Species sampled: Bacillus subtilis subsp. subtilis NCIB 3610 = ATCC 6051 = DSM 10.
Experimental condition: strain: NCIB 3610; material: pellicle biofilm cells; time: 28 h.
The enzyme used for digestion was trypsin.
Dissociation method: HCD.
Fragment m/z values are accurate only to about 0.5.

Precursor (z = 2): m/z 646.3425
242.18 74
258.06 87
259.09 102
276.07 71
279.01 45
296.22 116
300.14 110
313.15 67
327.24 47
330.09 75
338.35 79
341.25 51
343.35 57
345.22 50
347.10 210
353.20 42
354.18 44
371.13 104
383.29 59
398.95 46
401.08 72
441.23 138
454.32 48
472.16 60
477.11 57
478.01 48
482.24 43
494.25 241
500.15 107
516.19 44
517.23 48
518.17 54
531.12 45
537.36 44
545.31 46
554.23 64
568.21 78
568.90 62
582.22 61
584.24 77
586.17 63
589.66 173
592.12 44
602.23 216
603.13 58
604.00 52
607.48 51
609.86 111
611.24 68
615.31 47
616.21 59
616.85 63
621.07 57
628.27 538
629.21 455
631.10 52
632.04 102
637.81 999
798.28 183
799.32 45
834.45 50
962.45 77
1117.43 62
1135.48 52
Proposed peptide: NK[+70.0419]QLEDYRR 0.90
PTMs: butyrylation on K2
Calculated mass: 1290.6680 Da
Mass error: +1.9 ppm
Matched intensity: 18%
Backbone bonds with an ion: 5 of 8
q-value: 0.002
Protein: 5-methyltetrahydropteroyltriglutamate--homocysteine methyltransferase (metE, P80877)
Species: Bacillus subtilis
Observed mass: 1290.670 Da
Matched peaks:
242.18 74 ?
258.06 87 ?
259.09 102 ?
276.07 71 ?
279.01 45 ?
296.22 116 b2-NH3
300.14 110 ?
313.15 67 ?
327.24 47 ?
330.09 75 ?
338.35 79 ?
341.25 51 ?
343.35 57 ?
345.22 50 ?
347.10 210 ?
353.20 42 ?
354.18 44 ?
371.13 104 ?
383.29 59 ?
398.95 46 ?
401.08 72 ?
441.23 138 b3
454.32 48 ?
472.16 60 ?
477.11 57 ?
478.01 48 ?
482.24 43 ?
494.25 241 y3
500.15 107 ?
516.19 44 ?
517.23 48 ?
518.17 54 ?
531.12 45 ?
537.36 44 b4-NH3
545.31 46 ?
554.23 64 b4
568.21 78 ?
568.90 62 ?
582.22 61 ?
584.24 77 ?
586.17 63 ?
589.66 173 y8++
592.12 44 ?
602.23 216 ?
603.13 58 ?
604.00 52 ?
607.48 51 ?
609.86 111 ?
611.24 68 ?
615.31 47 ?
616.21 59 ?
616.85 63 ?
621.07 57 ?
628.27 538 ?
629.21 455 ?
631.10 52 ?
632.04 102 ?
637.81 999 ?
798.28 183 b6
799.32 45 b6 13C
834.45 50 y6-NH3
962.45 77 y7-NH3
1117.43 62 b8
1135.48 52 ?